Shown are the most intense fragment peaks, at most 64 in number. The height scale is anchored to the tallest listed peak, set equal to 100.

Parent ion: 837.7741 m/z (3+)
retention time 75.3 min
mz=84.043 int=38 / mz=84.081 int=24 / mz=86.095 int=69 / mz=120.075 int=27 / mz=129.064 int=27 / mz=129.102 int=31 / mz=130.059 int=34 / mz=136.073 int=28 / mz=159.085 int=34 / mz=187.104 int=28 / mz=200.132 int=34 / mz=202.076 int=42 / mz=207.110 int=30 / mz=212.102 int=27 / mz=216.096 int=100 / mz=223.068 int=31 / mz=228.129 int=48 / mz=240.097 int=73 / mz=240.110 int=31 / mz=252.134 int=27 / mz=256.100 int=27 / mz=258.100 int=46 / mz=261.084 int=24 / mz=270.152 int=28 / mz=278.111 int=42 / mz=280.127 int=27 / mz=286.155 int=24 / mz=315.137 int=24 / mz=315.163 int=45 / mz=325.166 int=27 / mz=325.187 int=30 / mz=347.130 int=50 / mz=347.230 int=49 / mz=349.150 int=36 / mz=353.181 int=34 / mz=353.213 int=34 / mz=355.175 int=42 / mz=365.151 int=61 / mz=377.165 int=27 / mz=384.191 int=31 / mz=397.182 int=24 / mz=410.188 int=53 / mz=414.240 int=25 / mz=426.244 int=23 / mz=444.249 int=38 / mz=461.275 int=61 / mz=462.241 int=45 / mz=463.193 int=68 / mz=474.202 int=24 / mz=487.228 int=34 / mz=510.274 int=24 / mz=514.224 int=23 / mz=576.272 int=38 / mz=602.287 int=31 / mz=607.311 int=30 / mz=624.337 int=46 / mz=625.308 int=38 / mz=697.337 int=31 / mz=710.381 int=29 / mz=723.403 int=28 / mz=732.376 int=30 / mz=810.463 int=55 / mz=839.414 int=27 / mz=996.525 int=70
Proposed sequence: EQIGVNSFNLVSQVWSVYNSLK
Confidence in the match: 90%
Formula: C114H175N29O35
Calculated mass: 2510.2805 Da
Cleavages seen: 5 of 21
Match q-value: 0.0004
Residues whose order the peaks leave open: E1-V14, W15-S16, S20-K22
Fragment annotation:
m/z 84.043: E-H2O immonium
m/z 84.081: K-NH3 immonium
m/z 86.095: L/I immonium
m/z 129.102: y1-H2O
m/z 136.073: Y immonium
m/z 240.097: b2-H2O
m/z 315.163: VSQ internal
m/z 347.130: YNS-H2O internal
m/z 347.230: y3
m/z 349.150: NSF internal
m/z 353.181: b3-H2O
m/z 365.151: YNS internal
m/z 414.240: NLVS internal
m/z 444.249: y4-NH3
m/z 461.275: y4
m/z 462.241: SFNL internal
m/z 463.193: NSFN internal
m/z 607.311: y5-NH3
m/z 624.337: y5
m/z 723.403: y6
m/z 996.525: y8

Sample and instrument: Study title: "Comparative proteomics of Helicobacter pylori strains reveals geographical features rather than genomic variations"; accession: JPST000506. The digest was prepared with trypsin.